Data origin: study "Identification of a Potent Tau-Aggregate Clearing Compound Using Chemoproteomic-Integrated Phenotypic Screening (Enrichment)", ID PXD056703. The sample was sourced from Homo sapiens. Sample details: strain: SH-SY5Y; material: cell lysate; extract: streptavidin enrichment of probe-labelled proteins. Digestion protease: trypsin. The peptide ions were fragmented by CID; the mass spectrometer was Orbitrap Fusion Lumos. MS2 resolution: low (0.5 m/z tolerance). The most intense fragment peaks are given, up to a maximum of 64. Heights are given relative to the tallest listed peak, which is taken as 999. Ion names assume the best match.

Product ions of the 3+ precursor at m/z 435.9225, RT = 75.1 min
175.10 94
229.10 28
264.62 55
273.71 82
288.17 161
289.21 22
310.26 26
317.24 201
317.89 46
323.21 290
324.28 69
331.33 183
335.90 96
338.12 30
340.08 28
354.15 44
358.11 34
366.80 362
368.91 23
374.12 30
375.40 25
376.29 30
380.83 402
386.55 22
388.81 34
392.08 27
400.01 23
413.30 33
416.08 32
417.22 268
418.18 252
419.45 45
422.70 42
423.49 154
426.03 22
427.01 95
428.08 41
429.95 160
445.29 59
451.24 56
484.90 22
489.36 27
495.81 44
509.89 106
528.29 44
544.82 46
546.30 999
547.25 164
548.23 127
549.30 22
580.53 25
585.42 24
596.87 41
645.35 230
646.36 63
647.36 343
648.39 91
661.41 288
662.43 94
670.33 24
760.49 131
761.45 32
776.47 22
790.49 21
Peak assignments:
175.10 y1 +R
288.17 y2 +L
645.35 y3 +K(tmt)
323.21 y3 2+
760.49 y4 +D
380.83 y4 2+
546.30 b3 +(tmt)-DSN
273.71 b3 2+
661.41 b4 +D
331.33 b4 2+
509.89 b5 2+ +K(tmt)
528.29 b3-H2O
317.24 a1
429.95 precursor-H2O 3+
547.25 b3 iso1
646.36 y3 iso1
662.43 b4 iso1
761.45 y4 iso1
Candidate sequences:
1. (tmt)-DSNDK(tmt)LR: possible, 45%